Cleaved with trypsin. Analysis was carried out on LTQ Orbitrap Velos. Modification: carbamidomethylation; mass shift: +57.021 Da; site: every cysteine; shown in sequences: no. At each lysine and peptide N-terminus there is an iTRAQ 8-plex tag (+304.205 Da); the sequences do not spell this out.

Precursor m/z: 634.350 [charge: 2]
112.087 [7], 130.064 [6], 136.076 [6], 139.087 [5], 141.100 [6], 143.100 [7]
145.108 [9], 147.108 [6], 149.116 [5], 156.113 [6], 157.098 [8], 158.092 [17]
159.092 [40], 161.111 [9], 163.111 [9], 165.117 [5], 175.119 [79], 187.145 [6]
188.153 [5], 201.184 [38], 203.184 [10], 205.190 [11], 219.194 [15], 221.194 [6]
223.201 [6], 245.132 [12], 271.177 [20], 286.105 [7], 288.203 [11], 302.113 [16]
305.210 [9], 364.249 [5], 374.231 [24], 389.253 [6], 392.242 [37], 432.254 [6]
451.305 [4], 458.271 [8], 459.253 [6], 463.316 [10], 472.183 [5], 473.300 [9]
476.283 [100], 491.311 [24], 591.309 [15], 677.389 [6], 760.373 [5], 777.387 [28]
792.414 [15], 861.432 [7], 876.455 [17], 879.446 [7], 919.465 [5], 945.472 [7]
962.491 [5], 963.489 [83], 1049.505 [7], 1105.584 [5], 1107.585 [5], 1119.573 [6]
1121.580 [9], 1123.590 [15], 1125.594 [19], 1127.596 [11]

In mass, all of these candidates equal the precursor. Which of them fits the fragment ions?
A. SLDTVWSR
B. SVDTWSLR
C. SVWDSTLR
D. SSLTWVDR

C (SVWDSTLR).

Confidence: 0.99
Interpreted peaks: 112.087 imm(R-NH3); 158.092 y_1-NH3; 159.092 imm(W); 175.119 y_1; 271.177 y_2-NH3; 288.203 y_2; 302.113 internal-WD; 305.210 intact tag; 364.249 a_1; 389.253 y_3; 392.242 b_1; 458.271 y_4-H2O; 459.253 y_4-NH3; 463.316 a_2; 473.300 b_2-H2O; 476.283 y_4; 491.311 b_2; 591.309 y_5; 677.389 b_3; 760.373 y_6-NH3; 777.387 y_6; 792.414 b_4; 861.432 b_5-H2O; 876.455 y_7; 879.446 b_5; 962.491 b_6-H2O